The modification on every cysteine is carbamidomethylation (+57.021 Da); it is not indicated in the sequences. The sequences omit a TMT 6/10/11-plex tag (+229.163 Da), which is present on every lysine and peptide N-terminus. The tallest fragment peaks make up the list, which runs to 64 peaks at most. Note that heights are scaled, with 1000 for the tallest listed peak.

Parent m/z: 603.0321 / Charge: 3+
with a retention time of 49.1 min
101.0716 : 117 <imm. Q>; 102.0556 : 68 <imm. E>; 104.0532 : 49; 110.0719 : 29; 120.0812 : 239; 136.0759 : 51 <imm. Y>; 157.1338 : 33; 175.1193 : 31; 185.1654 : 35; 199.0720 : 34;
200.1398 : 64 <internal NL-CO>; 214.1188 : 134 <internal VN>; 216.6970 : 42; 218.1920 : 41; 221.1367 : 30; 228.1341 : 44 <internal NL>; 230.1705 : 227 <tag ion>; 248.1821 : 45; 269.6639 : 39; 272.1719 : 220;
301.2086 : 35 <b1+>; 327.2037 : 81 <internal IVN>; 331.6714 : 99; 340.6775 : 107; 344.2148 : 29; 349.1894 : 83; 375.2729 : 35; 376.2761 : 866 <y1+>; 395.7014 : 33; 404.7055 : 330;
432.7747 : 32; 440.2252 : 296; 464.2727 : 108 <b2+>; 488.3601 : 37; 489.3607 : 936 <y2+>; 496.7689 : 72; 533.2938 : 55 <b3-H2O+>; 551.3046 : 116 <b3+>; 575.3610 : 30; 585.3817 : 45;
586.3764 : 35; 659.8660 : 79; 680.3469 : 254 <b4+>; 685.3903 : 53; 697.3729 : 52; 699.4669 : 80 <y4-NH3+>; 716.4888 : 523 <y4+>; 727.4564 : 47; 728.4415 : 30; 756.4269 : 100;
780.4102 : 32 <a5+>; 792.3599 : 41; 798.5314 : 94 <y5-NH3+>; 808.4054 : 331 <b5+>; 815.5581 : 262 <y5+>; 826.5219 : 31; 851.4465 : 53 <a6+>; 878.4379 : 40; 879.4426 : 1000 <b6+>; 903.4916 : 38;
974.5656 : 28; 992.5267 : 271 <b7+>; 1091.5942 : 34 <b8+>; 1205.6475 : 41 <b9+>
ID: AYSEQAIVNLLK
Probability correct: 99%
Monoisotopic mass: 1806.0657 Da | Explained intensity: 69% | Cleavages seen: 11 of 11 | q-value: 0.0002

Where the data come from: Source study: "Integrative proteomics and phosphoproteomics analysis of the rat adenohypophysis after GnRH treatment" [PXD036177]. Sample from Rattus norvegicus. Conditions of this sample: material: adenohypophysis; multiplexed conditions: negative control and GnRH (gonadorelin) treated. The protease used was trypsin. Mass spectrometer Q Exactive HF, fragmentation HCD.